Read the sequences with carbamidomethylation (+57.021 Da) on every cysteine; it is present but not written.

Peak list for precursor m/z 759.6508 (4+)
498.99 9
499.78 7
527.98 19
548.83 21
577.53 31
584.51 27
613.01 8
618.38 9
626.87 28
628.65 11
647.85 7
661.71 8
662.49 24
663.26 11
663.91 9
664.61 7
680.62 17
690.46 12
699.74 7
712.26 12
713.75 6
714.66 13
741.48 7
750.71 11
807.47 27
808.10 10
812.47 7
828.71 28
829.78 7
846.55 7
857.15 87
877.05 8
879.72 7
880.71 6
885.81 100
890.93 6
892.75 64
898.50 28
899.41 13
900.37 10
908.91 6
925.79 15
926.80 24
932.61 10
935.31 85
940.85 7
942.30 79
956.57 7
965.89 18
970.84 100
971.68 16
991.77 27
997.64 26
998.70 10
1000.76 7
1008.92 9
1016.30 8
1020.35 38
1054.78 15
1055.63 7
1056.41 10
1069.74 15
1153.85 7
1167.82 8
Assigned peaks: 750.71 -> y13++, 857.15 -> y15++ +VN, 892.75 -> y16++ +A, 942.30 -> y17++ +V, 628.65 -> y17+++, 991.77 -> y18++ +V, 1056.41 -> y19++ +E, 812.47 -> b7, 527.98 -> b9++ +LE, 577.53 -> b10++ +V, 626.87 -> b11++ +V, 662.49 -> b12++ +A, 712.26 -> b13++ +V, 807.47 -> y14++ or y7-H2O
Proposed peptide: RIQEVEGLEVVAVNDLTDDDMLAHLLK
P(correct): 0.90
Precursor mass error: +3.2 ppm | Bond coverage: 8 of 26 | Observed mass: 3034.574 Da | Order not shown by the fragments: R1-G7, D15-K27

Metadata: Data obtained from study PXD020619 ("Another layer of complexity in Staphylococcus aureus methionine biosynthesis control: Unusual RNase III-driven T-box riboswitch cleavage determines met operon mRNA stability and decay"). Species of origin: Staphylococcus aureus subsp. aureus str. Newman. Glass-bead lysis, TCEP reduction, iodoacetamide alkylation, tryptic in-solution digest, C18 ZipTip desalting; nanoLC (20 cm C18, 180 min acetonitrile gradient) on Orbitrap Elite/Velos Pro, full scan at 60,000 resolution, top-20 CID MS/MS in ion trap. Recorded for this sample: strain: Newman; material: cells; medium: chemically defined medium without methionine; treatment: methionine addition after methionine deprivation; dose: 10 mM methionine; time: 240 min after methionine addition; method: Orbitrap Elite, label-free. Enzyme used for proteolysis: trypsin. Precursors were fragmented using CID. Fragment tolerance: 0.5 m/z.